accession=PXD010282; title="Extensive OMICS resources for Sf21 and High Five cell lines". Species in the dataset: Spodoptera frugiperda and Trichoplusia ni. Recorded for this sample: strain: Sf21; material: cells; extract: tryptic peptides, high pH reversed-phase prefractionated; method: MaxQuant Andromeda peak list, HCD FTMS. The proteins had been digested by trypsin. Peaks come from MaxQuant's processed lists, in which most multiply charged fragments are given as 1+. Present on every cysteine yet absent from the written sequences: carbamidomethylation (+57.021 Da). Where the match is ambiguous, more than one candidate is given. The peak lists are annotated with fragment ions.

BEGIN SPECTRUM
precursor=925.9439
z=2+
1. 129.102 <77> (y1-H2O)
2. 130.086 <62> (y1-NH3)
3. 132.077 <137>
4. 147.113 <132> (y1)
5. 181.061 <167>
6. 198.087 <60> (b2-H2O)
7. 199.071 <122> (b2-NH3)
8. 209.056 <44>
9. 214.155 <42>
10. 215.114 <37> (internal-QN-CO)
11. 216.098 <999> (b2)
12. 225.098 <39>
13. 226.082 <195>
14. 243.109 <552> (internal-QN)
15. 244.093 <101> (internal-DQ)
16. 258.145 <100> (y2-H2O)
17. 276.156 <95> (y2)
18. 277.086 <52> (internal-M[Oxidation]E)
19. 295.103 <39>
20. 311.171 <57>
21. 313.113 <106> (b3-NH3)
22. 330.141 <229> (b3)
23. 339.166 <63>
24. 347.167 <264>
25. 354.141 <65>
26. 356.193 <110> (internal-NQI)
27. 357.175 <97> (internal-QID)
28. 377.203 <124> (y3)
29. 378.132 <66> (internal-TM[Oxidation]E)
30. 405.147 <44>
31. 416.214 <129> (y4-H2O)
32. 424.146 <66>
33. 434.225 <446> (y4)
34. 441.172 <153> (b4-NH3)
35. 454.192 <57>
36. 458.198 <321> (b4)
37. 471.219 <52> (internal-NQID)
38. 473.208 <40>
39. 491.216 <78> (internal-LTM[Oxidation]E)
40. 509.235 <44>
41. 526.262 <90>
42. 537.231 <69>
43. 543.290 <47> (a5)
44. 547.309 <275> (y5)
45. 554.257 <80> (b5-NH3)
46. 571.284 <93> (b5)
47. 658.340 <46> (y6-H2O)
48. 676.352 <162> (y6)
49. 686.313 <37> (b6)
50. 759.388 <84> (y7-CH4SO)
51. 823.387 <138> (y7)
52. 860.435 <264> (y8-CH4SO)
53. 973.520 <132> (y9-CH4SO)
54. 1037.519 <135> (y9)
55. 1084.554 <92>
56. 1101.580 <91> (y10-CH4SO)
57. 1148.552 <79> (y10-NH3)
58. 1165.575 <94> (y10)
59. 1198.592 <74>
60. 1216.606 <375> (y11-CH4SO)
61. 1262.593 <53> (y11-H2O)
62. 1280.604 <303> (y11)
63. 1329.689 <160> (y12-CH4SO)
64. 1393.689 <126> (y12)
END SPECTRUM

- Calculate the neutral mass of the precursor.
  1849.873 Da = 2 × (m/z − 1.00728).

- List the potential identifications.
  - SQNQIDQLTM[Oxidation]ELGTEK 0.99

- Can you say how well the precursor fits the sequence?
  The calculated m/z comes out at 925.9437, for an error of +0.3 ppm.

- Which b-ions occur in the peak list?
  b2, b3, b4, b5 and b6.

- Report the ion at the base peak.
  m/z 216.098 is due to b2, that is, the first 2 residues (SQ), charge 1+.

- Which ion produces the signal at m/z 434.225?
  Assignment for m/z 434.225: y4, i.e. the last 4 residues (GTEK), charge 1+.